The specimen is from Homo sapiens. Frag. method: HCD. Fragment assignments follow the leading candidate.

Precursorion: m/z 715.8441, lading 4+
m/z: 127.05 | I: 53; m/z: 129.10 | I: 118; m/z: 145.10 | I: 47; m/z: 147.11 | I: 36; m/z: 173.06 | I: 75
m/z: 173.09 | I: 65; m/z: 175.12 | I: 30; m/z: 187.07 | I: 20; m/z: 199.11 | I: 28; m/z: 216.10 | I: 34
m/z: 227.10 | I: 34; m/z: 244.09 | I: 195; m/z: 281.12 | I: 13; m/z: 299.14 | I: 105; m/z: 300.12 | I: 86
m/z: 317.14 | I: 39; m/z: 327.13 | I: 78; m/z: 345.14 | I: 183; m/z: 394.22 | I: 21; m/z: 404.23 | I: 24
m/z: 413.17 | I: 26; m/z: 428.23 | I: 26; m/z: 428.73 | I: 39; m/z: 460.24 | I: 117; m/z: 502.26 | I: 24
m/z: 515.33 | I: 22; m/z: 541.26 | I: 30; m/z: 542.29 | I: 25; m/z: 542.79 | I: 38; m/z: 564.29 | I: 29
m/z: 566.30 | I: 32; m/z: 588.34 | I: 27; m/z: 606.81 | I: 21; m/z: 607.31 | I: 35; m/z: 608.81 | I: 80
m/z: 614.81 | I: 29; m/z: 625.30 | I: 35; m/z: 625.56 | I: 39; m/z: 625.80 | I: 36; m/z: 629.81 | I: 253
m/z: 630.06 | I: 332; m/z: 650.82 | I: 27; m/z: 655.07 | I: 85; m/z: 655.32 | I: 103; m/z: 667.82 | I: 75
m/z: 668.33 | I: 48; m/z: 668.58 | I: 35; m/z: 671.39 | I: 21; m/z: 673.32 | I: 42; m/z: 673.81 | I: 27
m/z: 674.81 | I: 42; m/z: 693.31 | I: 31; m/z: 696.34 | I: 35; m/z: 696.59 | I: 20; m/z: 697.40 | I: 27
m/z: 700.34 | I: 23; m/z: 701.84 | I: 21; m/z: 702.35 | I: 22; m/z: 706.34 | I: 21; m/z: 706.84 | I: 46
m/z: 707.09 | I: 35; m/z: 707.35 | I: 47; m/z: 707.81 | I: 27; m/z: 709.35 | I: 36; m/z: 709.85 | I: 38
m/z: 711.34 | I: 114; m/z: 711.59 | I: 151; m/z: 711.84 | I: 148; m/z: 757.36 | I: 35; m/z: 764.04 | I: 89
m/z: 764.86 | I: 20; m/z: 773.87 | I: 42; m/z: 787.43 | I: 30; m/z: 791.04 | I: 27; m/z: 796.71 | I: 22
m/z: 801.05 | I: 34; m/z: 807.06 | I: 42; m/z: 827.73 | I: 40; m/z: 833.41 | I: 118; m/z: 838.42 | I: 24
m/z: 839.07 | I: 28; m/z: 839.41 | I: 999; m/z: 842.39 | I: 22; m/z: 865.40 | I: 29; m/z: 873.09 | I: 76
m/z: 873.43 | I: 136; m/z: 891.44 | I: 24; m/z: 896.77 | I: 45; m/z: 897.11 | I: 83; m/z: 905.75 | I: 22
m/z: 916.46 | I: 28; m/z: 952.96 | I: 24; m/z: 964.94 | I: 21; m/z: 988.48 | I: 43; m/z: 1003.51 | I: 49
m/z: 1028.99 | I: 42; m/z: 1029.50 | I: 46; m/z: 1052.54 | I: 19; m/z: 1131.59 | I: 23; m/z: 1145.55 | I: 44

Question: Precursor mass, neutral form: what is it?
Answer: Neutral mass: 2859.347 Da; formula: (m/z − 1.00728) × 4.

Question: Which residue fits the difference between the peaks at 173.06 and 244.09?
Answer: The gap equals 71.03 and corresponds to alanine (A), which has a residue mass of 71.04.

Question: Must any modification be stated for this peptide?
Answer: None.

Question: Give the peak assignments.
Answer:
| m/z | ion |
|---|---|
| 147.11 | y1+ |
| 460.24 | y4+ |
| 588.34 | y5+ |
| 787.43 | y7+ |
| 394.22 | y7++ |
| 1003.51 | y9+ |
| 502.26 | y9++ |
| 1131.59 | y10+ |
| 566.30 | y10++ |
| 709.35 | y13++ |
| 773.87 | y14++ |
| 952.96 | y17++ |
| 988.48 | y18++ |
| 1052.54 | y19++ |
| 1145.55 | y21++ |
| 764.04 | y21+++ |
| 807.06 | y22+++ |
| 839.41 | y23+++ |
| 873.09 | y24+++ |
| 655.07 | y24++++ |
| 896.77 | y25+++ |
| 173.06 | b2+ |
| 244.09 | b3+ |
| 345.14 | b4+ |
| 801.05 | b23+++ |
| 129.10 | y1-H2O+ |
| 173.09 | y3-H2O++ |
| 614.81 | y11-H2O++ |
| 700.34 | y13-H2O++ |
| 764.86 | y14-H2O++ |
| 327.13 | b4-H2O+ |
| 216.10 | a3+ |
| 317.14 | a4+ |
| 711.34 | precursor-H2O++++ |
| 711.59 | precursor-NH3++++ |
| 187.07 | internal DA |
| 199.11 | internal TP |
| 227.10 | internal PE |
| 413.17 | internal PEGE |
| 541.26 | internal PEGEK |
| 655.32 | y24++++ 13C |
| 709.85 | y13++ 13C |
| 711.84 | precursor-NH3++++ 13C |
| 873.43 | y24+++ 13C |
| 897.11 | y25+++ 13C |

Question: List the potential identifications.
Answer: GDATPEGEKATEKENGDKSEAQKPSEK (confidence 99%)